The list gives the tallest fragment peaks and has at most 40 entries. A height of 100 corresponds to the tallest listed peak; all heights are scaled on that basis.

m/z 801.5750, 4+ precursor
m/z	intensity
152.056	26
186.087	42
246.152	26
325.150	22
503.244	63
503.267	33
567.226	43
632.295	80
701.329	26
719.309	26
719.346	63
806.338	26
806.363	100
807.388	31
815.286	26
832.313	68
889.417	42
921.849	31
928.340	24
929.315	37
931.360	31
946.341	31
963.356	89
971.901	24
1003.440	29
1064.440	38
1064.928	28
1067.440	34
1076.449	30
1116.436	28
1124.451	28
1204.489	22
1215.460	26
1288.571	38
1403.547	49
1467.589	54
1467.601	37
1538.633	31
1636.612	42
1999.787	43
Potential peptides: {"NASNDGSEGMLGAGTGMDAN[+0.9840]GGNGNM[+15.9949]SSEEQAR": 0.55, "NASNDGSEGMLGAGTGMDANGGN[+0.9840]GNM[+15.9949]SSEEQAR": 0.30}
Precursor neutral mass: 3202.271 Da
Peak annotations under the best match:
m/z 186.09: b_2
m/z 246.15: y_2
m/z 632.30: y_5
m/z 701.33: y_6-H2O
m/z 719.35: y_6
m/z 806.36: y_7
m/z 815.29: b_9-NH3
m/z 832.31: b_9
m/z 963.36: b_10
m/z 1067.44: y_9
m/z 1076.45: b_11
m/z 1116.44: b_12-NH3
m/z 1124.45: y_10
m/z 1204.49: b_13
m/z 1467.59: y_14
m/z 1538.63: y_15
m/z 1636.61: y_16-NH3
m/z 1999.79: y_20

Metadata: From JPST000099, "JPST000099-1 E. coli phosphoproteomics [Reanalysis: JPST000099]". The origin of the sample is Escherichia coli. Digestion enzyme: trypsin. Instrument used: TripleTOF 5600.